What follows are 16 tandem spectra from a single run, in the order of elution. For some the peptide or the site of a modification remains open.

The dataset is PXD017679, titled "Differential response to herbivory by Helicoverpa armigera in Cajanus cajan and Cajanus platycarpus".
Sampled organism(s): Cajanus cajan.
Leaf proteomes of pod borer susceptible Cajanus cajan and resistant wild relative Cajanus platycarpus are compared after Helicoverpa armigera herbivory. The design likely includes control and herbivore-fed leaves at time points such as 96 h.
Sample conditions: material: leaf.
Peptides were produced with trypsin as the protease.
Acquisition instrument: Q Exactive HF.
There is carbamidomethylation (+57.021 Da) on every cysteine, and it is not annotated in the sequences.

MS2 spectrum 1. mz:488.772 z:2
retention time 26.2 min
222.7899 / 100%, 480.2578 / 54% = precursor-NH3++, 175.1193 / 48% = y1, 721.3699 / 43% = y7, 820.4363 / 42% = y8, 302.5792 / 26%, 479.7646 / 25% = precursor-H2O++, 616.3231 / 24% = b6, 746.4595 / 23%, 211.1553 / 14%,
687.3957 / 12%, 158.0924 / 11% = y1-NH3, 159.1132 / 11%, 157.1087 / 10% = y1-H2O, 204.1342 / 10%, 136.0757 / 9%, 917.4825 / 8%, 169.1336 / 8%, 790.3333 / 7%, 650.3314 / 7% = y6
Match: RVAAMSVSR
Estimated confidence: 95%
Not ruled out: nothing close

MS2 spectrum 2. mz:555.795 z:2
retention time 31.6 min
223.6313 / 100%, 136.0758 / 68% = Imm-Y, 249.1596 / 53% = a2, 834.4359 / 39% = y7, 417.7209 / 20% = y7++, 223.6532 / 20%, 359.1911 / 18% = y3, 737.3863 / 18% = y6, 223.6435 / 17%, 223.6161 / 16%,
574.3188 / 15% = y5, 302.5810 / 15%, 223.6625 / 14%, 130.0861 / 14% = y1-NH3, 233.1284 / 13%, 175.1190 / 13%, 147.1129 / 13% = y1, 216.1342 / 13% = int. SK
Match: YIPYSKPDK
Estimated confidence: 95%
Not ruled out: nothing close

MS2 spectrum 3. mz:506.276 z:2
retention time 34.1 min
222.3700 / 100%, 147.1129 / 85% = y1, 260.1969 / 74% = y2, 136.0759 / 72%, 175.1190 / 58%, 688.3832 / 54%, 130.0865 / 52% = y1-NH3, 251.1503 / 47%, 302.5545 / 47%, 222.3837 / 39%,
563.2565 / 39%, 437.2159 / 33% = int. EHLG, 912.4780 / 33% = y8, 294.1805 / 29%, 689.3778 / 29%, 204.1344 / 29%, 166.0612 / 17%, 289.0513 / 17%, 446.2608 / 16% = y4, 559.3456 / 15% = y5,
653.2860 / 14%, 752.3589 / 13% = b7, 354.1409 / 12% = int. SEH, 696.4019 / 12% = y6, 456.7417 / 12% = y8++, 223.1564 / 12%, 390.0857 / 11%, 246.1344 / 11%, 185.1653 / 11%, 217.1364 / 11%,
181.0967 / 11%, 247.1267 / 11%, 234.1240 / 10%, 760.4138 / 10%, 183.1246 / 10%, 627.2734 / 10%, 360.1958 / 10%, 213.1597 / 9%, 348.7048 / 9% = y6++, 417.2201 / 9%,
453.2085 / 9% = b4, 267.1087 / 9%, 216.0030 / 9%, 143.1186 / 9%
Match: VSEHLGEIK
Estimated confidence: 90%
Not ruled out: nothing close

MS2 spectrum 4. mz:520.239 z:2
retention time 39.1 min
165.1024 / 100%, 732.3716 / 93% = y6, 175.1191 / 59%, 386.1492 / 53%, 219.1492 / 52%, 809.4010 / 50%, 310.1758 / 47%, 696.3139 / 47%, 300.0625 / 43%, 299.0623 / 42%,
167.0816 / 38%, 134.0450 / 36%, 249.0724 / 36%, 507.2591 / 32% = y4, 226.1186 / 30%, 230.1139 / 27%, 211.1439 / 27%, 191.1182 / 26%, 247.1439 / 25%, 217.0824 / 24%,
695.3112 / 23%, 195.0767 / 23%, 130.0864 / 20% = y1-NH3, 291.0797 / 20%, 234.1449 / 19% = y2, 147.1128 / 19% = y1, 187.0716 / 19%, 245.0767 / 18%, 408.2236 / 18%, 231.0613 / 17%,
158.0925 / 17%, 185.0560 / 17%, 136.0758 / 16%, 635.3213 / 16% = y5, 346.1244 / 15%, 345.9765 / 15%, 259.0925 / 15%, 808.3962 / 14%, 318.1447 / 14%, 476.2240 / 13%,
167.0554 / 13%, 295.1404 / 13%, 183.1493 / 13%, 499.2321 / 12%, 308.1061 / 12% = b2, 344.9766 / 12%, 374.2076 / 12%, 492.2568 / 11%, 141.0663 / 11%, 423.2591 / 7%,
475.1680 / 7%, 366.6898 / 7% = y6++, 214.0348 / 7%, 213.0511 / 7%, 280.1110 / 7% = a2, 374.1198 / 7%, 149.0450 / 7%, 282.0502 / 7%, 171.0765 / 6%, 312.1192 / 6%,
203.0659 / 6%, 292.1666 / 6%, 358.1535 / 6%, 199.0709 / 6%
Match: FCPQCISK
Estimated confidence: 80%
Not ruled out: none of these (confidence 20%)

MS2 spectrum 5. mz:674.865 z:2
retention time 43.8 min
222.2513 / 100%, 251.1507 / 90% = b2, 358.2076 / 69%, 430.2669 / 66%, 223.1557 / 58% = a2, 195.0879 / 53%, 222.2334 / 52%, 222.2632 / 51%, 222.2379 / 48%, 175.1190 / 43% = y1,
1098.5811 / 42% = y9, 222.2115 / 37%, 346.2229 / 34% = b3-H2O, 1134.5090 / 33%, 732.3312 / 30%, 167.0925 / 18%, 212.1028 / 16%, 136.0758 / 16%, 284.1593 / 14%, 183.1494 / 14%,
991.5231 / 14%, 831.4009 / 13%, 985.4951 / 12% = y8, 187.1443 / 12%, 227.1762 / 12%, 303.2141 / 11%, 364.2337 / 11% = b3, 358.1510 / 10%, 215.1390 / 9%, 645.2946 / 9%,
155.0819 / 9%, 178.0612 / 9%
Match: HLLNIIDPEER
Estimated confidence: 85%
Not ruled out: none of these (confidence 15%)

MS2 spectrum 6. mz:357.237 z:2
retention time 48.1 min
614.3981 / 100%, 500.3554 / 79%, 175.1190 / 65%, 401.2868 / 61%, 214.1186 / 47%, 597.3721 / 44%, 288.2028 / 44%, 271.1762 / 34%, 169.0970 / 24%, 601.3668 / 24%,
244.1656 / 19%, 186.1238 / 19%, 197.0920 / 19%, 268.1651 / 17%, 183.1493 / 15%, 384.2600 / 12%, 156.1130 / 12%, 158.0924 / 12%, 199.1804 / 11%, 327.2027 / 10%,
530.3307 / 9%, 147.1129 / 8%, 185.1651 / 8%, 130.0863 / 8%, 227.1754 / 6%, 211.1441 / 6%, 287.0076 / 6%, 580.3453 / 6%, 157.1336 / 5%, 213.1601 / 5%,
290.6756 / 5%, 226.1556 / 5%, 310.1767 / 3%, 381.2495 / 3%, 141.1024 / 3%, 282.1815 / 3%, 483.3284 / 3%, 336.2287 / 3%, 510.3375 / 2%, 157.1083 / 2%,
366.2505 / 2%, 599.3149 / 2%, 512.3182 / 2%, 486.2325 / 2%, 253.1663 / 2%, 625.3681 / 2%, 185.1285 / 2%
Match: none found

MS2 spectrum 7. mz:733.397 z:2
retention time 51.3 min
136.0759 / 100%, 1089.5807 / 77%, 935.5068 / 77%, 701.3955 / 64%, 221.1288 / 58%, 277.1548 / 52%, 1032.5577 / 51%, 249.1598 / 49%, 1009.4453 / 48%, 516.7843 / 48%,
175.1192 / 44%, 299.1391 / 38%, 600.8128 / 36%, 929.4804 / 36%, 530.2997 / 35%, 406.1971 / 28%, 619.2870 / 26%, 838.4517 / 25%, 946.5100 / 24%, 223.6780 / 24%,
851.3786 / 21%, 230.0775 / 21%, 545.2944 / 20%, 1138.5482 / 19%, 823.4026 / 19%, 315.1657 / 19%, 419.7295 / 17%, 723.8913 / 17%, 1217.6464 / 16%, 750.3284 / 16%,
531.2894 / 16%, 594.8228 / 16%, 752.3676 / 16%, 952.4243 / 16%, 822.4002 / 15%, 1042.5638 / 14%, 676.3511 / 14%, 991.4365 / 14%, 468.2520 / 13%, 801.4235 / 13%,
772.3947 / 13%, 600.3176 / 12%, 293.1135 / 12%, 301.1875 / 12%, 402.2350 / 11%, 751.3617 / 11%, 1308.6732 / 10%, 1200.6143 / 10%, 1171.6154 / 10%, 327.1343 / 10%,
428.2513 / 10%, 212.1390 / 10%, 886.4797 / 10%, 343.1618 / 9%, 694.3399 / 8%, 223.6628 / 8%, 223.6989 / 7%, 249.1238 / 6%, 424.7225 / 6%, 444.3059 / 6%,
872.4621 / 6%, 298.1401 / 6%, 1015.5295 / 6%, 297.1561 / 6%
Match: unknown
Some peaks fit a peptide that may have been co-isolated: TFQGPPHGIQVER, 2+, precursor 733.38. Ions: y1 175.1192, b2 249.1238, y4 531.2894, y6 701.3955, y7 838.4517, y8 935.5068, y9 1032.5577, y10 1089.5807, y11 1217.6464

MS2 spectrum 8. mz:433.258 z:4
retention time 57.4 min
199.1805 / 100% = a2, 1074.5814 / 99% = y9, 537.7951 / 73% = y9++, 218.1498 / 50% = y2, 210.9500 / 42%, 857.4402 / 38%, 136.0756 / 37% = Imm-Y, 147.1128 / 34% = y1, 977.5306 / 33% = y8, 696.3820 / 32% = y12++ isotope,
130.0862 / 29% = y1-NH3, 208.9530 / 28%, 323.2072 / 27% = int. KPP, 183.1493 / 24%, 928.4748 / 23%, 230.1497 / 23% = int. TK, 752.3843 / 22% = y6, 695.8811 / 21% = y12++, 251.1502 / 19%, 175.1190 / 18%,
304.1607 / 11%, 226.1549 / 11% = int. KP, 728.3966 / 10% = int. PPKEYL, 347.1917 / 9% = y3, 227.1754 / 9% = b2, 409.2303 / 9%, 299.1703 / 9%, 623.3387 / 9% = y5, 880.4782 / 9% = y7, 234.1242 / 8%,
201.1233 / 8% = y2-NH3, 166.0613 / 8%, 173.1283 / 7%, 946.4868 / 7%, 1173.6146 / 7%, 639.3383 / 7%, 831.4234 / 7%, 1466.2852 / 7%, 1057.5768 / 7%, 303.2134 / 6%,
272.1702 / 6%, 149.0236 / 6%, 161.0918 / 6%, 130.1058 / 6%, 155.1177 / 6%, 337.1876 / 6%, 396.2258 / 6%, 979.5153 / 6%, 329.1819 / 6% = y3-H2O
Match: IIISTKPPKEYLEAK
Estimated confidence: 99%
Not ruled out: nothing close

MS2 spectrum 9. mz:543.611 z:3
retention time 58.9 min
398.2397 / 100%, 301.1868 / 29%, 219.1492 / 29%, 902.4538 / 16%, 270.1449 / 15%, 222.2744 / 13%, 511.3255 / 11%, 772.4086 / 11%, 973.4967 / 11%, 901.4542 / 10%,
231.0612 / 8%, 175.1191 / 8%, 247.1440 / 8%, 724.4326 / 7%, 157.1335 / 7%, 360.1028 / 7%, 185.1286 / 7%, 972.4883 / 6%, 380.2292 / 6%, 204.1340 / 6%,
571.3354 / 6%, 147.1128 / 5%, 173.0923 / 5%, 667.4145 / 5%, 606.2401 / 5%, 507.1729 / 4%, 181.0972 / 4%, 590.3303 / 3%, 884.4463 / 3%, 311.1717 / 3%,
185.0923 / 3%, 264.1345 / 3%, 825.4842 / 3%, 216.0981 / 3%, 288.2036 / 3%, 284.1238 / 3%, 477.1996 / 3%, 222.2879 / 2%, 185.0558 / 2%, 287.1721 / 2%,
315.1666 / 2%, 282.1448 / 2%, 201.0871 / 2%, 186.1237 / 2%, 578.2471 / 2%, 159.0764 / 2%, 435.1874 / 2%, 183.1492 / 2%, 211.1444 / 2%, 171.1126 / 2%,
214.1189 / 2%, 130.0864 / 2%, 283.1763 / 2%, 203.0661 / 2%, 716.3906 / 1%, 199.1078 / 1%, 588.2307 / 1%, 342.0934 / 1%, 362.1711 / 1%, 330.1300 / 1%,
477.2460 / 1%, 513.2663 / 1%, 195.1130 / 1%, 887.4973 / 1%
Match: unassigned

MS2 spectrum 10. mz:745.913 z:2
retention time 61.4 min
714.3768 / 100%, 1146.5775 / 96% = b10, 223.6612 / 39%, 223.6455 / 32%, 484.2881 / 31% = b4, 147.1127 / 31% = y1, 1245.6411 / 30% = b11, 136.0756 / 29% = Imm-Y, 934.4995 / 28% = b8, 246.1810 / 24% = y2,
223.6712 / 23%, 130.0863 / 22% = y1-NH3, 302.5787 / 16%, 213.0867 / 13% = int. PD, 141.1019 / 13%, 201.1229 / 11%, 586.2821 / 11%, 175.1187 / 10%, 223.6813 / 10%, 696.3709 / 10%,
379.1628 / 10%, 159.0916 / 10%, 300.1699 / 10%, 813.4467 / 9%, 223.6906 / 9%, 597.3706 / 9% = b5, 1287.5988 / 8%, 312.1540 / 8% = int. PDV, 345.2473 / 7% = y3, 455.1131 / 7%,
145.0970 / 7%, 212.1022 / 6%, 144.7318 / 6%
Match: RVIDLYSSPDVVK
Estimated confidence: 90%
Not ruled out: nothing close

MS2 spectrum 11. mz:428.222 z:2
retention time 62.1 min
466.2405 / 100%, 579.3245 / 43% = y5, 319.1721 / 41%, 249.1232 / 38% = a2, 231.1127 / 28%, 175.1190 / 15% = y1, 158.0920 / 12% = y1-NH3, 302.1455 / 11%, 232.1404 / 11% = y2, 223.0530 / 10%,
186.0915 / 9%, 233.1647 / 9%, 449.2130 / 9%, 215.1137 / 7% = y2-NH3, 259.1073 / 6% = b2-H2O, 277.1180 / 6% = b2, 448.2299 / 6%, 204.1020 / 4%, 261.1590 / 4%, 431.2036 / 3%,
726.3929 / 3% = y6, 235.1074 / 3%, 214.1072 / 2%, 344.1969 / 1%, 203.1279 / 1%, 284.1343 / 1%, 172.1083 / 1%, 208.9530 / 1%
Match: EFFSLGR
Estimated confidence: 60%
Not ruled out: EFFLSGR (confidence 5%); none of these (confidence 35%)
These differ by one swap of neighbours.

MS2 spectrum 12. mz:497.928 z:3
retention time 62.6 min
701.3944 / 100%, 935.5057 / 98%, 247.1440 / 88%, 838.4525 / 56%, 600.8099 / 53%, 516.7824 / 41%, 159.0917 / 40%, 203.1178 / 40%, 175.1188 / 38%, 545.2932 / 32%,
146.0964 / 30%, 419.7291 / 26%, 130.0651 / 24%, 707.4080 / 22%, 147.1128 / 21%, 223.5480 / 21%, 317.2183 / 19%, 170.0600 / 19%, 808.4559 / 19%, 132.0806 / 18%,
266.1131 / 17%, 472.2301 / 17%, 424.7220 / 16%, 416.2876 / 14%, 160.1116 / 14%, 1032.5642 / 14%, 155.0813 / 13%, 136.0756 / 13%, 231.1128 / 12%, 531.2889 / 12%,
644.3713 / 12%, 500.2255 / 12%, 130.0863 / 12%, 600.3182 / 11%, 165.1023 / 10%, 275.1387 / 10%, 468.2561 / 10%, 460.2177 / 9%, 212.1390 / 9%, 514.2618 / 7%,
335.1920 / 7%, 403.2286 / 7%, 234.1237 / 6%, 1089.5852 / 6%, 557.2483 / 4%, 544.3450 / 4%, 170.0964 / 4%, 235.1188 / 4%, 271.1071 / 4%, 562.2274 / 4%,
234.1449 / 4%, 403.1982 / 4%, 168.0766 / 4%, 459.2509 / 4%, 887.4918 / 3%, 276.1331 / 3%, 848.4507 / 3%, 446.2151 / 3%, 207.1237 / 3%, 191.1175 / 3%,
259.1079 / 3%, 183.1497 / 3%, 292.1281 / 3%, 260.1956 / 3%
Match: no peptide assigned
Some peaks fit a peptide that may have been co-isolated: WTYQVGLK, 2+, precursor 497.77. Ions: y1 147.1128, y2 260.1956, y3 317.2183, y4 416.2876, y5 544.3450, y6 707.4080, y7 808.4559

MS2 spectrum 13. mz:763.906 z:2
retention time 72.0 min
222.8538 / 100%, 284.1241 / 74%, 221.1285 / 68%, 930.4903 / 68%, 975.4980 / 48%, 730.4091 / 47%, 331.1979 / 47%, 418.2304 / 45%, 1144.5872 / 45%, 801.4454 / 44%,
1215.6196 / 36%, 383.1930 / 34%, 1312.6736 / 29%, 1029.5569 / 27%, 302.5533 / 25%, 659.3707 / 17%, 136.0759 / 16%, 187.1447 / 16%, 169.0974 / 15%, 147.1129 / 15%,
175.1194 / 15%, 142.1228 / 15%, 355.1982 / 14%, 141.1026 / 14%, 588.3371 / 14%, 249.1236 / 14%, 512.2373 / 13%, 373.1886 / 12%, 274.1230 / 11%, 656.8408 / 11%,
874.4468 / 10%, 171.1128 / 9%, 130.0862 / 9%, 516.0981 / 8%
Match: none found

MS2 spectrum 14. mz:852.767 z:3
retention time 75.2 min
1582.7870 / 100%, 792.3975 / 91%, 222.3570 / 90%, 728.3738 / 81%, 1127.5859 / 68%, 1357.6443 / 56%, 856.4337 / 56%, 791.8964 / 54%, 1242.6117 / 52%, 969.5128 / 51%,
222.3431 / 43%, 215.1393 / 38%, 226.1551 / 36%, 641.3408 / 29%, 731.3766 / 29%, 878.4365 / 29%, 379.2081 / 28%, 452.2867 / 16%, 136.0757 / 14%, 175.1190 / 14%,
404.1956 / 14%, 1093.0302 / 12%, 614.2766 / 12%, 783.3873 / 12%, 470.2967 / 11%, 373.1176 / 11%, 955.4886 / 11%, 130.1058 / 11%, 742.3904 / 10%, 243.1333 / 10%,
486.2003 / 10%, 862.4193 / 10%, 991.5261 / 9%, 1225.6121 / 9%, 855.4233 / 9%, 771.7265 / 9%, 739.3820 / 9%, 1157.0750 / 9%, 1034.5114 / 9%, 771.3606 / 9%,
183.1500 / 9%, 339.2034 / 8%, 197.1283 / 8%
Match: no peptide assigned

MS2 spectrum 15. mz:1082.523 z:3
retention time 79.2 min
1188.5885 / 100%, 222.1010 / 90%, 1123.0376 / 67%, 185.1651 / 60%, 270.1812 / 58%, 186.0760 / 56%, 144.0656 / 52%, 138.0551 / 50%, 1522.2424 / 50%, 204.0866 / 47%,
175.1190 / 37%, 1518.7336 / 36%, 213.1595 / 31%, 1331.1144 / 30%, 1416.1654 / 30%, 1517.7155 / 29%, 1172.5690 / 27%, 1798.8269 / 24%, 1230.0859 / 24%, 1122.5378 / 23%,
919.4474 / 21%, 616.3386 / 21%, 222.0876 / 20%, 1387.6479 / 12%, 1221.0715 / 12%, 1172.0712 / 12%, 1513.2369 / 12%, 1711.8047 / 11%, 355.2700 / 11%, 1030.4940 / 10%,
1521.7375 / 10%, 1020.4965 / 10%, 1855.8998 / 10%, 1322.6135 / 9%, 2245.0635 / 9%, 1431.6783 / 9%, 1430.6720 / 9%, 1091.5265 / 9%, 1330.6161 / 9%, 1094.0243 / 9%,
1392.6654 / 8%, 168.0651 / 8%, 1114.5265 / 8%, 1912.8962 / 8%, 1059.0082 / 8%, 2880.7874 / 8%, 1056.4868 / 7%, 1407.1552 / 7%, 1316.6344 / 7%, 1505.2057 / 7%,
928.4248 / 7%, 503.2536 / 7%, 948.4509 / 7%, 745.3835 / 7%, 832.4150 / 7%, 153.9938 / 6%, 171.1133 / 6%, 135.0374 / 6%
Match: unknown

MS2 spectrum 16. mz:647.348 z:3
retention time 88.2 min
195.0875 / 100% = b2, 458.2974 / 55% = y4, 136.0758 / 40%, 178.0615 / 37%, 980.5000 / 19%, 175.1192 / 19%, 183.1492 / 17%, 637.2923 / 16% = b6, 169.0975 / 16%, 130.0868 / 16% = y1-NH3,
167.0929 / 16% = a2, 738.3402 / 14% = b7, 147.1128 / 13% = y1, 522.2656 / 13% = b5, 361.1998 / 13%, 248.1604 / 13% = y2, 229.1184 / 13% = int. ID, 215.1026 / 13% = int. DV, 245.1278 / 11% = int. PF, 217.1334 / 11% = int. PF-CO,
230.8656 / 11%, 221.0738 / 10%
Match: GHIDVDTPFGAMKLPITK
Estimated confidence: 90%
Not ruled out: nothing close